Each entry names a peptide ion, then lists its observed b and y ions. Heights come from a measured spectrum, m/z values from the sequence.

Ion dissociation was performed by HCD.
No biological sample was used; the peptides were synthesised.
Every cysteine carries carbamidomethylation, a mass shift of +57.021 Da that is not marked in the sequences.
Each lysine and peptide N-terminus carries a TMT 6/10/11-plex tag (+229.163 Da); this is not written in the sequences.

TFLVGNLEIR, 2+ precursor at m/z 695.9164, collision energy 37
175.119:58 (y(1)), 288.203:100 (y(2)), 331.218:37 (b(1)),
417.246:4 (y(3)), 478.286:37 (b(2)), 530.330:5 (y(4)),
591.370:58 (b(3)), 644.373:5 (y(5)), 690.439:40 (b(4)),
701.394:29 (y(6)), 747.460:22 (b(5)), 800.462:29 (y(7)),
861.503:56 (b(6)), 913.547:25 (y(8)), 974.587:21 (b(7)),
1060.615:37 (y(9)), 1103.630:42 (b(8)), 1216.714:11 (b(9))

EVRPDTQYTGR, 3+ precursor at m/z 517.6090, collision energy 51
175.119:70 (y(1)), 232.140:22 (y(2)), 307.695:9 (b(3)++),
333.188:19 (y(3)), 359.213:100 (b(1)), 413.735:59 (b(5)++),
458.281:33 (b(2)), 464.258:4 (b(6)++), 496.251:18 (y(4)),
528.288:6 (b(7)++), 624.310:9 (y(5)), 725.358:26 (y(6)),
840.385:7 (y(7)), 927.510:5 (b(6)), 937.437:11 (y(8))

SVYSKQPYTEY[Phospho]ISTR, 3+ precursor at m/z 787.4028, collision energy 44
175.119:87 (y(1)), 276.167:26 (y(2)), 317.202:100 (b(1)),
363.199:26 (y(3)), 416.271:66 (b(2)), 476.283:12 (y(4)),
512.316:37 (b(5)++), 576.345:50 (b(6)++), 579.334:35 (b(3)),
624.871:2 (b(7)++), 666.366:16 (b(4)), 706.403:9 (b(8)++),
719.312:11 (y(5)), 756.927:5 (b(9)++), 821.448:9 (b(10)++),
848.355:3 (y(6)), 949.403:7 (y(7)), 1093.545:2 (b(14)++),
1151.682:2 (b(6)), 1209.519:11 (y(9))

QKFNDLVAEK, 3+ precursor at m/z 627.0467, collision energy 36
376.276:13 (y(1)), 431.781:3 (b(3)++), 488.803:7 (b(4)++),
505.318:11 (y(2)), 546.316:100 (b(5)++), 576.355:34 (y(3)),
602.858:29 (b(6)++), 652.392:20 (b(7)++), 675.424:18 (y(4)),
687.911:8 (b(8)++), 752.432:6 (b(9)++), 761.456:8 (y(9)++),
788.508:20 (y(5)), 903.535:4 (y(6)), 1017.578:3 (y(7)),
1091.625:5 (b(5)), 1164.646:3 (y(8)), 1204.709:3 (b(6)),
1303.777:3 (b(7)), 1374.815:1 (b(8)), 1503.857:1 (b(9))

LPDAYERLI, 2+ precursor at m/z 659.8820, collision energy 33
132.102:2 (y(1)), 245.186:5 (y(2)), 343.254:100 (b(1)),
401.287:15 (y(3)), 488.759:3 (y(8)++), 530.330:1 (y(4)),
537.793:39 (b(7)++), 555.334:54 (b(3)), 594.335:11 (b(8)++),
626.371:14 (b(4)), 693.393:3 (y(5)), 764.430:60 (y(6)),
789.434:11 (b(5)), 879.457:2 (y(7)), 918.477:9 (b(6)),
976.510:76 (y(8))

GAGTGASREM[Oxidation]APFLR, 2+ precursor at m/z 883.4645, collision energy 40
175.119:100 (y(1)), 287.192:22 (b(1)), 288.203:14 (y(2)),
358.229:18 (b(2)), 415.250:12 (b(3)), 444.248:6 (b(8)++),
508.770:4 (b(9)++), 516.298:18 (b(4)), 532.324:25 (y(4)),
573.319:16 (b(5)), 582.287:2 (b(10)++), 603.361:27 (y(5)),
644.357:25 (b(6)), 731.389:14 (b(7)), 887.490:12 (b(8)),
1016.532:10 (b(9))

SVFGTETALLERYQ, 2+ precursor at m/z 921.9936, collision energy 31
317.202:75 (b(1)), 416.271:100 (b(2)), 466.241:50 (y(3)),
563.339:50 (b(3)), 767.427:75 (b(12)++), 850.451:25 (b(6)),
993.536:50 (y(8)), 1022.536:50 (b(8)), 1135.620:50 (b(9)),
1280.648:50 (y(11)), 1427.717:50 (y(12))

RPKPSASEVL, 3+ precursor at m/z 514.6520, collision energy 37
132.102:16 (y(1)), 193.639:3 (b(1)++), 231.170:7 (y(2)),
386.271:4 (b(1)), 420.795:2 (b(3)++), 512.837:2 (b(5)++),
548.356:4 (b(6)++), 591.872:13 (b(7)++), 656.393:100 (b(8)++),
705.927:10 (b(9)++), 1156.677:1 (y(9)), 1311.779:1 (b(8))

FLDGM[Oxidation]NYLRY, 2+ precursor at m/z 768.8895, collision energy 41
182.081:3 (y(1)), 338.182:9 (y(2)), 377.239:59 (b(1)),
451.266:12 (y(3)), 490.323:29 (b(2)), 605.350:100 (b(3)),
614.330:8 (y(4)), 662.371:51 (b(4)), 728.373:27 (y(5)),
809.406:8 (b(5)), 923.449:9 (b(6)), 932.429:4 (y(7))